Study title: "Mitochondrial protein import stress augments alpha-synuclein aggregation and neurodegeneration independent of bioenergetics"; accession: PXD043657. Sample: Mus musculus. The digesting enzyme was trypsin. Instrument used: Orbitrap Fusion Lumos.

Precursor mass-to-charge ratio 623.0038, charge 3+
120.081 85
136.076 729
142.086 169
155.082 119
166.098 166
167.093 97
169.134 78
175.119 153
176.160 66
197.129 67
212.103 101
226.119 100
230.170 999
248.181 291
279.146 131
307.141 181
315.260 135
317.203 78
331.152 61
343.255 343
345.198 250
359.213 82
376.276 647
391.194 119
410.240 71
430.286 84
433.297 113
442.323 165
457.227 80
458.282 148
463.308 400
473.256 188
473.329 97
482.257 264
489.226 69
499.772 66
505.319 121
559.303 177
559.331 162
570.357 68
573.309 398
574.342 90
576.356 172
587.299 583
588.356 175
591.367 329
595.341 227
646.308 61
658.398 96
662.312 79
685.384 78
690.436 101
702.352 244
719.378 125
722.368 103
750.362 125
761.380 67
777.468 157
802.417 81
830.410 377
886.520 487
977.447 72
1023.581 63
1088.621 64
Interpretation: (tmt)-EVDEQM(ox)LSVQSK(tmt)
Posterior probability: 99%
Other possibilities: none
Chemical formula: C73[13C]8H137N17[15N]2O28S | Calculated monoisotopic mass: 1865.9810 Da | Precursor mass error: +4.6 ppm | Matched intensity: 35% | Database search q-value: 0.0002 | Protein: Tubulin beta-4A chain (Tubb4a, Q9D6F9) | Species: Mus musculus | Measured neutral mass: 1865.990 Da | Order not fixed by the main ion series: none
Annotated peaks:
cleaved tag	230.170
y1	376.276
y2	463.308
b3	573.309
b5	830.410
y3	591.367
b4	702.352
y5	777.468
b2	458.282
y4	690.436
y3-NH3	574.342
a2	430.286
b1	359.213
a5	802.417
b6	977.447
Probably co-isolated: (tmt)-DHLPVSQVVVGDTDR/3 at m/z 622.67, with y1 175.119, y3 391.194, b2 482.257, b3 595.341, y6 662.312, y7 761.380